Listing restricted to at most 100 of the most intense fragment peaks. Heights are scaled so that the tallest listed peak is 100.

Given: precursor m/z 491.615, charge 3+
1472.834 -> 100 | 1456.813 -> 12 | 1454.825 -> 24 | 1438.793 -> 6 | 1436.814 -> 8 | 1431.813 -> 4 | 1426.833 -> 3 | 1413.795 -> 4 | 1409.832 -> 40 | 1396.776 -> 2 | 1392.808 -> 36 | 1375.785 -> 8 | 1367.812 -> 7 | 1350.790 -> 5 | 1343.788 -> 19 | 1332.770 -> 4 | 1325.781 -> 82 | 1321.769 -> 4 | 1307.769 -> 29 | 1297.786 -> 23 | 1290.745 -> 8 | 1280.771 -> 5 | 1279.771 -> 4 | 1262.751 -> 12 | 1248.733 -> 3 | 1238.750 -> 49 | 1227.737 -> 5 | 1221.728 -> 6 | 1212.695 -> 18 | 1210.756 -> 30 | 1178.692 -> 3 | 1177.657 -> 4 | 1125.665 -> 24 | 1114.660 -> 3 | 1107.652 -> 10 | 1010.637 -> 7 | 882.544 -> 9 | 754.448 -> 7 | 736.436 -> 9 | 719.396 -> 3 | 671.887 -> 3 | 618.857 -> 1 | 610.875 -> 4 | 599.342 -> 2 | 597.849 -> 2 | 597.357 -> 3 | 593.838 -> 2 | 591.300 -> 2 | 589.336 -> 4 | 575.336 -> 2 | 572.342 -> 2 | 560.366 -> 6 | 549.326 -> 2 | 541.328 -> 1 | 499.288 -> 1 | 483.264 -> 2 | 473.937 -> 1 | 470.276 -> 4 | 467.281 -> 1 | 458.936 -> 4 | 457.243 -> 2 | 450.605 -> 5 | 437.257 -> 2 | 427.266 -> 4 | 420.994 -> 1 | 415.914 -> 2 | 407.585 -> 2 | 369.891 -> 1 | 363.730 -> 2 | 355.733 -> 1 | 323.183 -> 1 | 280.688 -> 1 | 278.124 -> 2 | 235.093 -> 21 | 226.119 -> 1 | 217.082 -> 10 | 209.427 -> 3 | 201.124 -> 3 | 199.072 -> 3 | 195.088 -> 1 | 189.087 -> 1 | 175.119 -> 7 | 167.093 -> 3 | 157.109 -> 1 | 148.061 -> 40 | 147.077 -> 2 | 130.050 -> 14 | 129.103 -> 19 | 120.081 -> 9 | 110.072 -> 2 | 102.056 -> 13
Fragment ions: {"148.061": "y1 +E", "235.093": "y2 +S", "591.300": "y5 +KDI", "719.396": "y6 +K", "457.243": "y7++ +H[+57.0215]", "599.342": "y9++ +RK", "560.366": "b4", "280.688": "b4++", "754.448": "b5 +H[+57.0215]", "882.544": "b6 +K", "1010.637": "b7 +K", "1125.665": "b8 +D", "1238.750": "b9 +I", "1325.781": "b10 +S", "130.050": "y1-H2O", "217.082": "y2-H2O", "736.436": "b5-H2O", "1107.652": "b8-H2O", "1221.728": "b9-NH3", "610.875": "b9-H2O++", "1307.769": "b10-H2O", "1210.756": "a9", "1297.786": "a10", "1472.834": "parent", "201.124": "int(IS)", "323.183": "int(KH[+57.0215])", "102.056": "imm(E)", "110.072": "imm(H)", "120.081": "imm(F)"}
Possible identities:
  FKRKH[+57.0215]KKDISE: 90%
Molecular formula: C65H109N21O18; Calculated monoisotopic mass: 1471.8259 Da; Share of listed intensity explained: 60%; Bonds covered: 8 of 10; Stretches of unproven order: F1-K2, R3-K4

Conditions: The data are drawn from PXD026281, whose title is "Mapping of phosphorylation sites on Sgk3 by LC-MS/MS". The sample was taken from Homo sapiens. The study maps phosphorylation sites on recombinant human Sgk3 kinase purified from two expression hosts, insect Sf9 cells and human HEK 293T cells, to check stimulation loop, turn motif and hydrophobic motif phosphorylation. Each purified protein was digested with GluC and analysed by LC-MS/MS. Sample details: strain: HEK 293T cells (expression host); material: purified recombinant Sgk3 protein; extract: GluC digest. Protease used: Glu-C. Spectra were acquired on Q Exactive. Fragments with a clear isotope pattern were recalculated as singly charged ions.